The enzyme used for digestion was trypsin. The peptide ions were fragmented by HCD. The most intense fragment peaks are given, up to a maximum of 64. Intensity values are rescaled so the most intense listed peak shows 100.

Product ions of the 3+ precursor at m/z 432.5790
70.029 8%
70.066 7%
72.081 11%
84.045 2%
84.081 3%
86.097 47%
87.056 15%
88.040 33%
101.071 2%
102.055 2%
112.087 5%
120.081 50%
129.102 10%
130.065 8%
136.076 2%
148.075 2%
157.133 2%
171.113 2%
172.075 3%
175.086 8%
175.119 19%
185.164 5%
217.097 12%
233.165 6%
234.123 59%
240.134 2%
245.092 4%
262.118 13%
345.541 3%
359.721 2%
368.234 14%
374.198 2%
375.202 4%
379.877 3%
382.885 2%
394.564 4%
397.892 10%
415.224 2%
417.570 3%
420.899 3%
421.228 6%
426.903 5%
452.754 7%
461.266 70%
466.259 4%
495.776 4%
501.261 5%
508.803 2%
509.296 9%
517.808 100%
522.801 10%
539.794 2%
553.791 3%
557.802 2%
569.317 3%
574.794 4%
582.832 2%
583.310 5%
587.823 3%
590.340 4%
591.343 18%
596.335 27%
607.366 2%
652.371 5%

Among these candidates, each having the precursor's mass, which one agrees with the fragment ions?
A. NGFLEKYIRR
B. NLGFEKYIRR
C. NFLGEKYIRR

Answer: C

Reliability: 0.99
Fragment assignments:
  175.119 y1 +R
  607.366 y4 +YIR
  368.234 y5^2+ +K
  461.266 y7^2+ +GE
  517.808 y8^2+ +L
  345.541 y8^3+
  591.343 y9^2+ +F
  394.564 y9^3+
  262.118 b2 +NF
  375.202 b3 +L
  590.340 y4-NH3
  359.721 y5-NH3^2+
  452.754 y7-NH3^2+
  508.803 y8-H2O^2+
  509.296 y8-NH3^2+
  582.832 y9-NH3^2+
  245.092 b2-NH3
  87.056 a1
  234.123 a2
  426.903 prec-NH3^3+
  171.113 internal-LG
  84.045 immonium E-H2O
  84.081 immonium K-NH3
  86.097 immonium L/I
  102.055 immonium E
  112.087 immonium R-NH3
  120.081 immonium F
  136.076 immonium Y